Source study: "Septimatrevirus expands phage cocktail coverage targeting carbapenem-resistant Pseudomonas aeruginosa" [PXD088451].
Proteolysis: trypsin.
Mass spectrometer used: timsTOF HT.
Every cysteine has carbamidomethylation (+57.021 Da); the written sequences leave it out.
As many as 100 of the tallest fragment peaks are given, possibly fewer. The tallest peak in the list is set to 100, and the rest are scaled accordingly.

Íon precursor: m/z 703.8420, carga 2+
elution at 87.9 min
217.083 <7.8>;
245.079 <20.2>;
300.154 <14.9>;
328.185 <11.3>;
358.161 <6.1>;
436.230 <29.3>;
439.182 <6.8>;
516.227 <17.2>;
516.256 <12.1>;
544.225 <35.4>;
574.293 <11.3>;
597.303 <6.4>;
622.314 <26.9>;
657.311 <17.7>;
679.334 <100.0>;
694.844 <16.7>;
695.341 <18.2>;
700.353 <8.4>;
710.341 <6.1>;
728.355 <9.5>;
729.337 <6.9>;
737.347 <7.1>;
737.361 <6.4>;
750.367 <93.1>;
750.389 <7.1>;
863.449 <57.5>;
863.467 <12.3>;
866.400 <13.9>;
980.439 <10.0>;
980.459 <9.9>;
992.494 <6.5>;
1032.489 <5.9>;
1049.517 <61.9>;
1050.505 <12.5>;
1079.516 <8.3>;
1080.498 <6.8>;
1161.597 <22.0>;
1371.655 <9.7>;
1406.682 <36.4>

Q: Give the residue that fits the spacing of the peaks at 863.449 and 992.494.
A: The two peaks differ by 129.045; this matches glutamate (E), residue mass 129.043.

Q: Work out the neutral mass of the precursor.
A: First m/z − 1.00728, then × 2: 1405.669 Da.

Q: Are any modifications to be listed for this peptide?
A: None to report.

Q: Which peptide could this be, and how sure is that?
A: DELGELAGWFNR
Estimated confidence: 0.99

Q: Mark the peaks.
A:
- y3, 436.230
- y4, 622.314
- y5, 679.334
- y6, 750.367
- y7, 863.449
- y8, 992.494
- y9, 1049.517
- b2, 245.079
- b3, 358.161
- b5, 544.225
- b6, 657.311
- b7, 728.355
- y9-NH3, 1032.489
- y9-H2O^2+, 516.256
- b7-H2O, 710.341
- a2, 217.083
- a5, 516.227
- a7, 700.353
- precursor-H2O^2+, 694.844
- internal-ELG, 300.154
- precursor-H2O^2+ 13C, 695.341

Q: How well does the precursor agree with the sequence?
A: The mass error is +4.8 ppm, as the calculated m/z is 703.8386.